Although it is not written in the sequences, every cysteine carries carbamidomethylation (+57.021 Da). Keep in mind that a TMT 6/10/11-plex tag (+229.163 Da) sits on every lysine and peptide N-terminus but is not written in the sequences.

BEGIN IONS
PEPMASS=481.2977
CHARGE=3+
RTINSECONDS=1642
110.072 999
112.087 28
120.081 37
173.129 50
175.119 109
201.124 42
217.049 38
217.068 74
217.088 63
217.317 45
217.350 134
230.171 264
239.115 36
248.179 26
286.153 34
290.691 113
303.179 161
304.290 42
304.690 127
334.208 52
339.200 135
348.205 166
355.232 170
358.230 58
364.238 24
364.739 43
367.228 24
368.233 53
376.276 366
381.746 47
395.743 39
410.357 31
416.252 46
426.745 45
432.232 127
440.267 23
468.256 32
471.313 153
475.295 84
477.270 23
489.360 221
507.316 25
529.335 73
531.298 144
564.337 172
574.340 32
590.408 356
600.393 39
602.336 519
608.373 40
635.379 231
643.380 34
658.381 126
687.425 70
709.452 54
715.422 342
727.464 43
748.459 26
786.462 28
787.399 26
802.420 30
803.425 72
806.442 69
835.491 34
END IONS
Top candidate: SDVAIHTLK (prob. 0.99)
Mods: only the fixed ones
Calculated monoisotopic mass: 1440.8706 Da
Intensity explained: 57%
Bonds covered: 7 of 8
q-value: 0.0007
Protein match: T-cell immunomodulatory protein (Itfg1, Q8R4E1)
Location: 420-428
Taxon: Rattus norvegicus
Annotated peaks: 110.072 = imm(H), 230.171 = tag ion, 239.115 = int(HT), 355.232 = y4-H2O²⁺, 364.238 = y4²⁺, 376.276 = y1, 426.745 = b6²⁺, 432.232 = b2, 468.256 = b7-H2O²⁺, 475.295 = p-H2O³⁺, 477.270 = b7²⁺, 489.360 = y2, 531.298 = b3, 574.340 = a4, 590.408 = y3, 602.336 = b4, 687.425 = a5, 709.452 = y4-H2O, 715.422 = b5, 727.464 = y4
Apparently also in the isolation window: QLHSLAGMK/3 at m/z 481.62, with 471.313 = b2, 507.316 = y2, 564.337 = y3, 608.373 = b3, 635.379 = y4, 748.459 = y5, 835.491 = y6

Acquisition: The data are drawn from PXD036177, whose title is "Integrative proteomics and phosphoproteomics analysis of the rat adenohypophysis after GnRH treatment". Source organism: Rattus norvegicus. Sample details: material: adenohypophysis; multiplexed conditions: negative control and GnRH (gonadorelin) treated. The peptides result from digestion with trypsin. The instrument in this experiment was Q Exactive HF; ions were fragmented by HCD.